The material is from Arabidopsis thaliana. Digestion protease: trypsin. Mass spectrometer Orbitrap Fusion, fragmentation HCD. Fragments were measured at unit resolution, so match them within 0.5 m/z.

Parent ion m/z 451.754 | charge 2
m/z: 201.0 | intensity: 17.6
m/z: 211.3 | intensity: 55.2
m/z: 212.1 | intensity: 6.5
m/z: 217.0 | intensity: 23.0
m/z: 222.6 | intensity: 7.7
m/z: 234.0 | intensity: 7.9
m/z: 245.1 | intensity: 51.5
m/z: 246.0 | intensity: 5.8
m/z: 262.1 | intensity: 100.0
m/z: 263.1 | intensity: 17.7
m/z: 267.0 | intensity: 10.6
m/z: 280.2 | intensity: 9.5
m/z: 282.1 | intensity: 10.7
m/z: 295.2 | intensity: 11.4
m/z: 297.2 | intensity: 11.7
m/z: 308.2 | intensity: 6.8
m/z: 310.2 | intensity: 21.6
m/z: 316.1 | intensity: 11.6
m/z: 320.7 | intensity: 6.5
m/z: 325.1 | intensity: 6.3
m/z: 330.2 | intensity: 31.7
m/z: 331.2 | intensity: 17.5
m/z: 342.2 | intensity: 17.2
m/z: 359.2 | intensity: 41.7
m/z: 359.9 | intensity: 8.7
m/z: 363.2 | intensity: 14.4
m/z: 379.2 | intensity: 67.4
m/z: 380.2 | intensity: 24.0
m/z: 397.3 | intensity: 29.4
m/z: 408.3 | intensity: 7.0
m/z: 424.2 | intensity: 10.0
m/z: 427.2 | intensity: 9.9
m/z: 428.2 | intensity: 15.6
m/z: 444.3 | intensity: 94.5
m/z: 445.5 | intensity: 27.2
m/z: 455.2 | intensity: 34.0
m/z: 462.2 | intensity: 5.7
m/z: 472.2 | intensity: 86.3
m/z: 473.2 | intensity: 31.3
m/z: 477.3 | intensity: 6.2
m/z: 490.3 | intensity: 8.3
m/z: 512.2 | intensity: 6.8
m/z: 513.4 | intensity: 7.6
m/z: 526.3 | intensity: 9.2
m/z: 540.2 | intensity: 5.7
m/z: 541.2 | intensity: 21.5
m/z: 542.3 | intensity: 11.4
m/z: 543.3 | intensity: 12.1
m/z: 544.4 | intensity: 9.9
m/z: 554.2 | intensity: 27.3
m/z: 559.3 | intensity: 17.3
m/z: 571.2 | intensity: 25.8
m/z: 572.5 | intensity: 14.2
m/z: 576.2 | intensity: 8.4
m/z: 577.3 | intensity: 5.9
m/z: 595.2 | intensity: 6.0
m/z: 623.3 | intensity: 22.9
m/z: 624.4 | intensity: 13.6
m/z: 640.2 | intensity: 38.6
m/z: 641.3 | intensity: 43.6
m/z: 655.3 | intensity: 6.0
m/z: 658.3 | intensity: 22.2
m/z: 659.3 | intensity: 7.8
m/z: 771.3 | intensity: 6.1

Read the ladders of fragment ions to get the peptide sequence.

Precursor neutral mass is 901.493 Da (m/z 451.754, charge state 2+).

b series, read from the N-terminus, beginning at a proton (1.007):
b2 262.1: +261.1 = maybe F + N, or M(+15.99) + N; order not shown
b3 359.2: +97.1 = P
b4 472.2: +113.0 = L/I
b5 571.2: +99.0 = V
b6 658.3: +87.1 = S
Whole peptide (MH+, less water) minus the last b ion: 226.2 = maybe E + P, or L/I + L/I; order not shown

Partial sequence: [261.1]PLVS[226.2]. Leu and Ile weigh the same, so both are written L.

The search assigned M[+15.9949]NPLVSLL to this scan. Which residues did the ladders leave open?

261.1 = M[+15.9949]N (calculated 261.078)
226.2 = LL (calculated 226.168)
The whole peptide comes to 901.494 Da, against 901.493 measured.

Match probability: 99%
Assigned peaks:
  544.4 y5+
  641.3 y6+
  262.1 b2+
  359.2 b3+
  472.2 b4+
  571.2 b5+
  658.3 b6+
  526.3 y5-H2O+
  342.2 b3-NH3+
  455.2 b4-NH3+
  554.2 b5-NH3+
  234.0 a2+
  543.3 a5+
  245.1 y2+ or b2-NH3+
  473.2 b4+ isotope
  659.3 b6+ isotope